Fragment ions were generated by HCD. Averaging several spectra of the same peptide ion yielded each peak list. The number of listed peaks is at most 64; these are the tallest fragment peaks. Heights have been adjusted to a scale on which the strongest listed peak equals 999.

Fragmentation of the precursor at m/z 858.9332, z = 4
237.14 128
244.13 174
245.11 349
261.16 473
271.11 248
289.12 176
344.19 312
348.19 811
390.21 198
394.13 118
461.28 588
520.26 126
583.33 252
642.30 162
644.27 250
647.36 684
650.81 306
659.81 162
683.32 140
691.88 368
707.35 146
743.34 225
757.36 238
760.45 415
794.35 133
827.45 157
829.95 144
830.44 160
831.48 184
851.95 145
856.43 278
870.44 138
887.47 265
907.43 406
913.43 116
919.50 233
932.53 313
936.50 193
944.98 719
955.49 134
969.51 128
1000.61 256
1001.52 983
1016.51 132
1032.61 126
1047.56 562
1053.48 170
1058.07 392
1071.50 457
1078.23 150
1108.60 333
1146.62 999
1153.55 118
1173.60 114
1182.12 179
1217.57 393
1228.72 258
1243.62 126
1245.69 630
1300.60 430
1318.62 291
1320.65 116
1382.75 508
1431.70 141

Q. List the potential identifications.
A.
1) SNSVGPHDLYFTLLDDYLHVVDTALWLSGGK [99%]

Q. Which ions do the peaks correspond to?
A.
m/z 261.16: y3
m/z 348.19: y4
m/z 461.28: y5
m/z 647.36: y6
m/z 760.45: y7
m/z 831.48: y8
m/z 932.53: y9
m/z 1047.56: y10
m/z 1146.62: y11
m/z 1245.69: y12
m/z 1382.75: y13
m/z 691.88: y13 2+
m/z 829.95: y15 2+
m/z 887.47: y16 2+
m/z 944.98: y17 2+
m/z 1001.52: y18 2+
m/z 1058.07: y19 2+
m/z 1108.60: y20 2+
m/z 1182.12: y21 2+
m/z 289.12: b3
m/z 794.35: b8
m/z 907.43: b9
m/z 1217.57: b11
m/z 1318.62: b12
m/z 659.81: b12 2+
m/z 1431.70: b13
m/z 244.13: y3-NH3
m/z 271.11: b3-H2O
m/z 1053.48: b10-NH3
m/z 1300.60: b12-H2O
m/z 650.81: b12-H2O 2+
m/z 707.35: b13-H2O 2+
m/z 237.14: int(HV)
m/z 394.13: int(DDY)
m/z 830.44: y15 2+ M+1